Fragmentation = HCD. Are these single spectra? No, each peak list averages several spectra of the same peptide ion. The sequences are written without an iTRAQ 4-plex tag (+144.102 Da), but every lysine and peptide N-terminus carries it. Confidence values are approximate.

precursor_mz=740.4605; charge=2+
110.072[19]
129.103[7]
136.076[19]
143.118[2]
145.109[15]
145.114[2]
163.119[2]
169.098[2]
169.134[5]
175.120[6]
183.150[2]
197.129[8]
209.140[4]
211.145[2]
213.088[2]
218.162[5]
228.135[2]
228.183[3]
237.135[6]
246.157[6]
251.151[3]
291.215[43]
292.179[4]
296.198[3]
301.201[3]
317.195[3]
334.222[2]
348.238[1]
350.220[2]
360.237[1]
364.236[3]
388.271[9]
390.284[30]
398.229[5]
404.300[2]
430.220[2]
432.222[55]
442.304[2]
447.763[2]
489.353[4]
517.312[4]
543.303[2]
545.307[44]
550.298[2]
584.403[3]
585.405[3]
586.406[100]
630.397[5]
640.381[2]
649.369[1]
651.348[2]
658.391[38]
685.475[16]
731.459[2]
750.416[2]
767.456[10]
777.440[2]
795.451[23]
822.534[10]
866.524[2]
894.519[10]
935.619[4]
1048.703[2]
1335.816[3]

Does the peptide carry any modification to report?
No, nothing to report.

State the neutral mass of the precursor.
First m/z − 1.00728, then × 2: 1478.906 Da.

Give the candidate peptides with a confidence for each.
1. TADLLHVPVVK, high

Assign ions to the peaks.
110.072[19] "imm. H"
129.103[7] "unknown"
136.076[19] "unknown"
143.118[2] "unknown"
145.109[15] "whole tag"
145.114[2] "unknown"
163.119[2] "unknown"
169.098[2] "unknown"
169.134[5] "internal VP-CO"
175.120[6] "unknown"
183.150[2] "unknown"
197.129[8] "internal VP"
209.140[4] "internal HV-CO"
211.145[2] "unknown"
213.088[2] "unknown"
218.162[5] "a1"
228.135[2] "unknown"
228.183[3] "unknown"
237.135[6] "internal HV"
246.157[6] "b1"
251.151[3] "internal LH"
291.215[43] "y1"
292.179[4] "unknown"
296.198[3] "internal VPV"
301.201[3] "unknown"
317.195[3] "b2"
334.222[2] "unknown"
348.238[1] "unknown"
350.220[2] "internal LHV"
360.237[1] "unknown"
364.236[3] "internal LLH"
388.271[9] "unknown"
390.284[30] "y2"
398.229[5] "b6++"
404.300[2] "unknown"
430.220[2] "unknown"
432.222[55] "b3"
442.304[2] "unknown"
447.763[2] "b7++"
489.353[4] "y3"
517.312[4] "a4"
543.303[2] "unknown"
545.307[44] "b4"
550.298[2] "unknown"
584.403[3] "unknown"
585.405[3] "unknown"
586.406[100] "y4"
630.397[5] "a5"
640.381[2] "b5-H2O"
649.369[1] "unknown"
651.348[2] "unknown"
658.391[38] "b5"
685.475[16] "y5"
731.459[2] "precursor-H2O++"
750.416[2] "unknown"
767.456[10] "a6"
777.440[2] "b6-H2O"
795.451[23] "b6"
822.534[10] "y6"
866.524[2] "a7"
894.519[10] "b7"
935.619[4] "y7"
1048.703[2] "y8"
1335.816[3] "unknown"